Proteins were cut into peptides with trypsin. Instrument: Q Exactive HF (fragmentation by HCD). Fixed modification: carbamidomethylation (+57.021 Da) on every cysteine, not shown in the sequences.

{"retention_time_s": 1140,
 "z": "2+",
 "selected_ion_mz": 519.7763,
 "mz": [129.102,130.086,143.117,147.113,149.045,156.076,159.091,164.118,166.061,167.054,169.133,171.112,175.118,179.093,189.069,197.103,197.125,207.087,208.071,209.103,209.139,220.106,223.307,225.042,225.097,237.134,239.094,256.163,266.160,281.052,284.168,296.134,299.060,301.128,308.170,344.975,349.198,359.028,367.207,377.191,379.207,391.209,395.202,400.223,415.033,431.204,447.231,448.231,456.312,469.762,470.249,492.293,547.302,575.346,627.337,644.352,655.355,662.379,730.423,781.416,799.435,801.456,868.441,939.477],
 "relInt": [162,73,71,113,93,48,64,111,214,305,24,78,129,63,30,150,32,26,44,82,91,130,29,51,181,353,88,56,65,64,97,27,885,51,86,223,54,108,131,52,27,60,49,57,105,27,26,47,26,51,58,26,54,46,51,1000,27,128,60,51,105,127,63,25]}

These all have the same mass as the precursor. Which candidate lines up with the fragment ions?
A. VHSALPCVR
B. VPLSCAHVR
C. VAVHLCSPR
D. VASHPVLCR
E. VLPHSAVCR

D, sequence VASHPVLCR. A count of matched b and y ions gives 6 for A, 4 for B, 5 for C, 10 for D and 3 for E.

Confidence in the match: 99%
Fragment assignments: a2 (143.12), b2 (171.11), y1 (175.12), internal-ASH (296.13), a4 (367.21), b4-H2O (377.19), y6^2 (391.21), b4 (395.20), y3-NH3 (431.20), y3 (448.23), y4 (547.30), y5 (644.35), y6 (781.42), y7 (868.44), y8 (939.48)
Looks chimeric with: VHAALVYHK, charge 2, m/z 519.29; its peaks: y1 (147.11), b2 (237.13), y2 (284.17), b3 (308.17), b4 (379.21), y3 (447.23), b5 (492.29), y6 (730.42), y7 (801.46)